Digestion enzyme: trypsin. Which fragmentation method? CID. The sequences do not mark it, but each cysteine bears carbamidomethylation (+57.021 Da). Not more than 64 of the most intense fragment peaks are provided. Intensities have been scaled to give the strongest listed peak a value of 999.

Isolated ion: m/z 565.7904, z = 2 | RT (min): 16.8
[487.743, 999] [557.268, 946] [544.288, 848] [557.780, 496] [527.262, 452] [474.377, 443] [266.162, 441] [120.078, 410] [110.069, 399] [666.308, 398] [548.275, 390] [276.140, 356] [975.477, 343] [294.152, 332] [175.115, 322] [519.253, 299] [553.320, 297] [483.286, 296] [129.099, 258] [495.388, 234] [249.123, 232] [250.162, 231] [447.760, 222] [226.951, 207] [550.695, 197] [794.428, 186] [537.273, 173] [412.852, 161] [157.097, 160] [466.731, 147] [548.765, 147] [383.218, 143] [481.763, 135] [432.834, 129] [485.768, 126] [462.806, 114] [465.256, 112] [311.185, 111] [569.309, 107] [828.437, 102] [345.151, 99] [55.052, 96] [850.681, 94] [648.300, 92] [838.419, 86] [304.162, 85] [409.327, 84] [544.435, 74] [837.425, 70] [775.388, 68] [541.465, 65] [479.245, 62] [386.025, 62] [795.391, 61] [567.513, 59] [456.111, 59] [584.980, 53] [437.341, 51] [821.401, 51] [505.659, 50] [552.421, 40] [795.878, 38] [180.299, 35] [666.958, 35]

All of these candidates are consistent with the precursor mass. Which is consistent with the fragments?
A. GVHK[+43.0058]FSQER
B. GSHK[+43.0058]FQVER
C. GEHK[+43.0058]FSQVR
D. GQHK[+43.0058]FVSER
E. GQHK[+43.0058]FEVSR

Candidate A, GVHK[+43.0058]FSQER.

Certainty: 0.90
Ion assignments: 110.069 is imm. H, 120.078 is imm. F, 157.097 is b2, 266.162 is a3, 294.152 is b3, 304.162 is y2, 465.256 is b4, 487.743 is y7++, 519.253 is y4, 537.273 is y8++, 557.268 is parent-NH3++, 648.300 is y5-H2O, 666.308 is y5, 837.425 is y6